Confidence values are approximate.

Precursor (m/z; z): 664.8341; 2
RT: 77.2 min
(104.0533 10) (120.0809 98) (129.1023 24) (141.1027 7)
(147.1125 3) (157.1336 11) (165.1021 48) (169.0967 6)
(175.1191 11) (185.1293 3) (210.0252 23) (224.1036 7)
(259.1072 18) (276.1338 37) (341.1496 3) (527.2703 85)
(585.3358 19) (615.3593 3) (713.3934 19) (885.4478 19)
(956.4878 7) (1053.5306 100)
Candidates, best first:
1. FQPAGDQPEAIR: near certain
Chemical formula: C58H89N17O19; Precursor error: +1.2 ppm; Backbone bonds with an ion: 6 of 11; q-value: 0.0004; Source protein: UvrABC system protein B (uvrB, Q88LF9); Organism: Pseudomonas putida; Precursor neutral mass: 1327.654 Da; Residues whose order the peaks leave open: F1-Q2, G5-D6, P8-I11
Fragment matches:
Imm-F: 120.0809
internal PA-CO: 141.1027
internal AI-CO: 157.1336
internal PA: 169.0967
y1: 175.1191
internal AI: 185.1293
b2-NH3: 259.1072
b2: 276.1338
y10++: 527.2703
y5: 585.3358
y6: 713.3934
y8: 885.4478
y9: 956.4878
y10: 1053.5306

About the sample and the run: The sample was prepared from Pseudomonas putida KT2440. Sample conditions: strain: PaW85 (KT2440 isogenic); material: whole cells; genotype: wild type; medium: M9 glucose + casamino acids; time: mid-log phase. Cleaved with trypsin. Recorded on LTQ Orbitrap XL.